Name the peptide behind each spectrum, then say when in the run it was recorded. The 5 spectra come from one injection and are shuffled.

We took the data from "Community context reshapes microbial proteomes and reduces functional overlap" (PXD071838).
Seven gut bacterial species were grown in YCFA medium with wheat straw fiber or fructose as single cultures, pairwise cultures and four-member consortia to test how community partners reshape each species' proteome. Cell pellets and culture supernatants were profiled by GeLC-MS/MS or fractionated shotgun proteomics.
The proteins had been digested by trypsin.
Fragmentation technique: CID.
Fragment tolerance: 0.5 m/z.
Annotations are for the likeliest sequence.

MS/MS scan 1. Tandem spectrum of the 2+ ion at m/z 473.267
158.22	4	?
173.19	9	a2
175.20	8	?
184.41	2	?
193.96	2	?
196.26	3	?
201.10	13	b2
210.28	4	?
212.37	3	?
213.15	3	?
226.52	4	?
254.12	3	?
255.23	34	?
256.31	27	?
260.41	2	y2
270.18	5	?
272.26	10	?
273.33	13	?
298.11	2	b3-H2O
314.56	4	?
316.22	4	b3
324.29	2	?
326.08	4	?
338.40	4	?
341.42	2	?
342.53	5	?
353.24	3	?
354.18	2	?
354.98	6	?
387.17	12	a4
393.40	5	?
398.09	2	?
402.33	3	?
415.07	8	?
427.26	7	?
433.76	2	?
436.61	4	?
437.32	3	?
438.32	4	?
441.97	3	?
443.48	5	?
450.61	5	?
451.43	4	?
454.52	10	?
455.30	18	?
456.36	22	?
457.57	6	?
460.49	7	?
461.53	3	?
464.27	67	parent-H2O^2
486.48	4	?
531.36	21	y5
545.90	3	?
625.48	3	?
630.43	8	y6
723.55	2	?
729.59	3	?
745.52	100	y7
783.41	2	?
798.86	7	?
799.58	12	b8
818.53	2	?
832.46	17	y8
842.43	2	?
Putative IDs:
  LSDVAEAIK | secure, 99%
tR = 35.5 min

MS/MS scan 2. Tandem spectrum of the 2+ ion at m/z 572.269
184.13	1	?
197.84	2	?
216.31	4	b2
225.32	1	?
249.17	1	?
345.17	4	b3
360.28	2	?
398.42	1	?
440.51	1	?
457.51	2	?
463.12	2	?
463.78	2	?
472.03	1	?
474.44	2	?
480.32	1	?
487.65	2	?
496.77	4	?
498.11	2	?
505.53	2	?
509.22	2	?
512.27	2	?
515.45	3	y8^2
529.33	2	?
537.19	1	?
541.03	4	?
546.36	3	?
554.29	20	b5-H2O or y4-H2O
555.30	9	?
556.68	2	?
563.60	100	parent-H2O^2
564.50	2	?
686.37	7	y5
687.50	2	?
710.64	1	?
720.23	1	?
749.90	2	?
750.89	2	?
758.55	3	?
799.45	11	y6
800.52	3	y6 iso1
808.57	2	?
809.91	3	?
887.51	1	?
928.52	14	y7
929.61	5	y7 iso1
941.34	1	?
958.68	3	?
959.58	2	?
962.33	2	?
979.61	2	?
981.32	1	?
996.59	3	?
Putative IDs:
  NTELNDFYK | secure, 98%
tR = 43.9 min

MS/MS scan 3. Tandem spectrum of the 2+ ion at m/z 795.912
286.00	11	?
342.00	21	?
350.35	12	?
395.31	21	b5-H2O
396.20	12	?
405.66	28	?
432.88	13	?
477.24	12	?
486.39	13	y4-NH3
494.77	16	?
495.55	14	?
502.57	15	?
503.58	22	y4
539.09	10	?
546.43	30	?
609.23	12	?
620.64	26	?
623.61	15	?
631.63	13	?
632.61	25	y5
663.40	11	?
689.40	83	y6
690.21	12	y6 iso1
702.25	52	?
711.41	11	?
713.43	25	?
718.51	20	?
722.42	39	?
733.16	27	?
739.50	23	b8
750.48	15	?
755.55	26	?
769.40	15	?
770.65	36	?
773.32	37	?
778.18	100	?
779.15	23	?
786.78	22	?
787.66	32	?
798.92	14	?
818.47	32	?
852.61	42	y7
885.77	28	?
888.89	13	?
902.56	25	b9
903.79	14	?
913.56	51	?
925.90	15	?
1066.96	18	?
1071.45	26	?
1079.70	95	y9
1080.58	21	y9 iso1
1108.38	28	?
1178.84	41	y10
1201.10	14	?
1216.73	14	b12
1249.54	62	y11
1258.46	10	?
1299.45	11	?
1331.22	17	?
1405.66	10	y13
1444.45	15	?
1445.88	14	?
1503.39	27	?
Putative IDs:
  GQGVAVNIYGEQDLK | secure, 99%
tR = 48.0 min

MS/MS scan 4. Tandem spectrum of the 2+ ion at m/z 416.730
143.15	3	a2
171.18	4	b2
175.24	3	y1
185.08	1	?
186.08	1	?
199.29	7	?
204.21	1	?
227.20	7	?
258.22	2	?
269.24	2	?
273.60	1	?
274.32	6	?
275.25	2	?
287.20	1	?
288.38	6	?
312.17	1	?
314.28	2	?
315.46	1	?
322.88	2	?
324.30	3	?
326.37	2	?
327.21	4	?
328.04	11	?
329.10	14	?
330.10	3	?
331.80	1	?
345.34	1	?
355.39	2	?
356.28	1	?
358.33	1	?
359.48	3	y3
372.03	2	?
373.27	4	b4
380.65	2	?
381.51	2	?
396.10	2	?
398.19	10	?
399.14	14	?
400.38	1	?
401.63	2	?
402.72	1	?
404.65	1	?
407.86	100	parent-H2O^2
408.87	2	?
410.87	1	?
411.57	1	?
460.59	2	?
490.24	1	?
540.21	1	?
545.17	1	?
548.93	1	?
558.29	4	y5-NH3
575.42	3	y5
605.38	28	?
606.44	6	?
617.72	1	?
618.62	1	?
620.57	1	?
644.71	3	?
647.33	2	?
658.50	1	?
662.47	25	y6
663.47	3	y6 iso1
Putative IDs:
  GLSDTALR | secure, 98%
tR = 30.4 min

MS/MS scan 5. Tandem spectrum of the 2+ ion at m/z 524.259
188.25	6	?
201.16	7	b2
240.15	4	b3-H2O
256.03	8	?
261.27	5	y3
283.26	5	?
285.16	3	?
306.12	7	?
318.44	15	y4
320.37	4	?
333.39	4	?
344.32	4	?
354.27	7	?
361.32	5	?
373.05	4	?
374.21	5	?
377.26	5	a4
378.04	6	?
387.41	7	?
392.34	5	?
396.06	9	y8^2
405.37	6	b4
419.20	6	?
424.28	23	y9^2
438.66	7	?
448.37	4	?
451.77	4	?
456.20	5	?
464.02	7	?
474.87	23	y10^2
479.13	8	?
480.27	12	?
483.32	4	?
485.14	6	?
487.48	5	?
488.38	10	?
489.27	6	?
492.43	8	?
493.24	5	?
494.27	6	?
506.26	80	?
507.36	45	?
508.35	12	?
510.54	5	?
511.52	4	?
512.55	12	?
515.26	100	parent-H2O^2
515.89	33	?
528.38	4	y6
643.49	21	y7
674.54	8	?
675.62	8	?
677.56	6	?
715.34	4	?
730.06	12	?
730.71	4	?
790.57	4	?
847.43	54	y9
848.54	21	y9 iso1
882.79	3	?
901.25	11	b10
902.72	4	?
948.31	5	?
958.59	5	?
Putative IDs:
  VTGM[Oxidation]DPIGGGK | secure, 99%
tR = 22.1 min